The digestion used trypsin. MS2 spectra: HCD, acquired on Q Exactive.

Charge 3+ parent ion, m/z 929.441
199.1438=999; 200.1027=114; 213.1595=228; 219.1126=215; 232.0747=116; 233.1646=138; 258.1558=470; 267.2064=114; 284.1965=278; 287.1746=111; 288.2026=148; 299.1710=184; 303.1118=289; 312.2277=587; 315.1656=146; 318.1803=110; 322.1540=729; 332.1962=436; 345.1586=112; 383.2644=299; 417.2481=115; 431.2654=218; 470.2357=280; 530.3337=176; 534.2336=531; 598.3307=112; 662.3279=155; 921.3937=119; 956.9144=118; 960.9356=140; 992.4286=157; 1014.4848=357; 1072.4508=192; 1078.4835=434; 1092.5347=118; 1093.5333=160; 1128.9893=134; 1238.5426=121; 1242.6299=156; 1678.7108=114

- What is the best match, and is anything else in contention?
  VVLAFLC(cam)AAYDEENIGTEEKPDM(ox)R - 0.99

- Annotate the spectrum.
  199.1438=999 b2; 200.1027=114 unassigned; 213.1595=228 int. VL; 219.1126=215 int. AF; 232.0747=116 int. C(cam)A; 233.1646=138 unassigned; 258.1558=470 y2-CH4SO; 267.2064=114 unassigned; 284.1965=278 int. VLA; 287.1746=111 unassigned; 288.2026=148 unassigned; 299.1710=184 unassigned; 303.1118=289 int. C(cam)AA; 312.2277=587 b3; 315.1656=146 unassigned; 318.1803=110 unassigned; 322.1540=729 y2; 332.1962=436 int. LAF; 345.1586=112 int. LC(cam)A; 383.2644=299 b4; 417.2481=115 unassigned; 431.2654=218 int. VLAF; 470.2357=280 y4-CH4SO; 530.3337=176 b5; 534.2336=531 y4; 598.3307=112 y5-CH4SO; 662.3279=155 y5; 921.3937=119 y15++; 956.9144=118 y16++; 960.9356=140 unassigned; 992.4286=157 y17++; 1014.4848=357 y9-CH4SO; 1072.4508=192 y18++; 1078.4835=434 y9; 1092.5347=118 unassigned; 1093.5333=160 unassigned; 1128.9893=134 y19++; 1238.5426=121 unassigned; 1242.6299=156 unassigned; 1678.7108=114 y14

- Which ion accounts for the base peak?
  The peak at m/z 199.1438 comes from b2, that is, the first 2 residues (VV), charge 1+.

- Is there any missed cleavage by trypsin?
  No missed cleavages.

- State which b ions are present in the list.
  b2, b3, b4 and b5.

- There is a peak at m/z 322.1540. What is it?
  m/z 322.1540: y2, the last 2 residues (MR), charge 1+.